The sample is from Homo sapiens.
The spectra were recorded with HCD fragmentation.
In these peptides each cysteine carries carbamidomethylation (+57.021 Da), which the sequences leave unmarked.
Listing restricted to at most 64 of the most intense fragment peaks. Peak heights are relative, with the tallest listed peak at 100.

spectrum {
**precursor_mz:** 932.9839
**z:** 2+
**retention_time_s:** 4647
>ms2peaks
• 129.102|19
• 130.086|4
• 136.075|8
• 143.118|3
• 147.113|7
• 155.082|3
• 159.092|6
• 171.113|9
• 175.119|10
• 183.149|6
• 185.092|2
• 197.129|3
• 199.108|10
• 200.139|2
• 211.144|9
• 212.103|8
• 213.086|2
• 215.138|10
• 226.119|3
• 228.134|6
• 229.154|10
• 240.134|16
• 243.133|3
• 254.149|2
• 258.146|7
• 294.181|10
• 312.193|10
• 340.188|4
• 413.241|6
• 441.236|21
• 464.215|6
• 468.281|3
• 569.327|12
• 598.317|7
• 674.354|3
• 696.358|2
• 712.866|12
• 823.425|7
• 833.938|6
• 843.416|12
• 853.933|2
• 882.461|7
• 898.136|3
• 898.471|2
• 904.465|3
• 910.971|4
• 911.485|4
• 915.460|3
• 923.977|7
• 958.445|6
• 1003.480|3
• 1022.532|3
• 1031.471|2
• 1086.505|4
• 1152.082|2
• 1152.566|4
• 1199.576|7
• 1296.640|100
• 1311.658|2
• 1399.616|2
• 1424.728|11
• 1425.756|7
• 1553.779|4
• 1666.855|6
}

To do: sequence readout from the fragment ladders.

The uncharged mass of the precursor at m/z 932.9839 (2+) is 1863.953 Da.

y ions: C-terminus first, starting mass water plus a proton (19.018):
y1 175.119: +156.101 = R
y(n) 696.358: +521.239 = a stretch of undetermined residues
y(n) 843.416: +147.058 = F
y(n) 958.445: +115.029 = maybe D
y(n) 1086.505: +128.060 = Q
y(n) 1199.576: +113.071 = L/I
y(n) 1296.640: +97.064 = P
y(n) 1424.728: +128.088 = K
y(n) 1553.779: +129.051 = E
y(n) 1666.855: +113.076 = L/I
What remains between the final y ion and the whole peptide (MH+)? 198.11 = a gap that could be P + T

b ions: N-terminus first, starting mass one proton (1.007):
b2 199.108: +198.101 = a gap that could be P + T
b3 312.193: +113.085 = L/I
b4 441.236: +129.043 = E
b5 569.327: +128.091 = K
b(n) 1022.532: +453.205 = a stretch of undetermined residues

Reading, N- to C-terminus: <gap 198.101>LEKPLQ<gap 115.029>F<gap 521.239>R (unresolved stretches are given as masses). L stands for leucine or isoleucine, which have the same mass.

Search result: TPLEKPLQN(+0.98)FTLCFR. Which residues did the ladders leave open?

TP accounts for the 198.101 gap (calc. 198.100).
N(+0.98) accounts for the 115.029 gap (calc. 115.027).
TLC(+57.02)F accounts for the 521.239 gap (calc. 521.231).
The whole peptide comes to 1863.955 Da, against 1863.953 measured.

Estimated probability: 98%
Ions assigned: 171.113 (a2+) | 175.119 (y1+) | 183.149 (internal-PL-CO) | 197.129 (internal-TL-H2O) | 199.108 (b2+) | 211.144 (internal-PL) | 215.138 (internal-TL) | 240.134 (internal-EK-H2O) | 243.133 (internal-LE) | 258.146 (internal-EK) | 294.181 (b3-H2O+) | 312.193 (b3+) | 340.188 (internal-PLE) | 413.241 (a4+) | 441.236 (b4+) | 468.281 (internal-PLEK) | 569.327 (b5+) | 696.358 (y5+) | 712.866 (y11++) | 833.938 (y13++) | 843.416 (y6+) | 882.461 (y14++) | 923.977 (prec-H2O++) | 958.445 (y7+) | 1022.532 (b9+) | 1086.505 (y8+) | 1199.576 (y9+) | 1296.640 (y10+) | 1424.728 (y11+) | 1553.779 (y12+) | 1666.855 (y13+)